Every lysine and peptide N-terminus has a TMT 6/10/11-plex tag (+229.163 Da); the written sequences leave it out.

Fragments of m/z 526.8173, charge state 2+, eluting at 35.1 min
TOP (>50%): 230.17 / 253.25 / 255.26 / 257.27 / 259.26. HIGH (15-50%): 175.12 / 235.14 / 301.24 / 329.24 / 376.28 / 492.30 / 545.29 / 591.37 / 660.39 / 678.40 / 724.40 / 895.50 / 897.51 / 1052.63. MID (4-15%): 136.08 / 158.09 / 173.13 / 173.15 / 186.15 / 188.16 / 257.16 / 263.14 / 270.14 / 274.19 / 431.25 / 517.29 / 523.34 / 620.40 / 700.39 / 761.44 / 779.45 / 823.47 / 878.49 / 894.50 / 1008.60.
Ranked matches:
1. VYVSTVR [0.99]
PTMs: only the fixed ones
Elemental formula: C45[13C]4H82N11[15N]O13
Theoretical neutral mass: 1051.6229 Da
Precursor error: -2.7 ppm
Backbone bonds with an ion: 6 of 6
From protein: folate gamma-glutamyl hydrolase (KIW84_056597, A0A9D4X0Z7)
Measured neutral mass: 1051.620 Da
Order not shown by the fragments: none
What each peak is:
136.08  imm Y
158.09  y1-NH3
175.12  y1
230.17  whole tag
257.16  y2-NH3
274.19  y2
301.24  a1
329.24  b1
492.30  b2
591.37  b3
660.39  b4-H2O
678.40  b4
724.40  y6
761.44  b5-H2O
779.45  b5
1052.63  prec

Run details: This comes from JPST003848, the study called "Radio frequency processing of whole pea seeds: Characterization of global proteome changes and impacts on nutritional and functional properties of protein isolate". Sample: Lathyrus oleraceus subsp. oleraceus. Recorded for this sample: material: seed protein isolate. Proteolytic enzyme: trypsin. Tandem mass spectra were obtained on Q Exactive.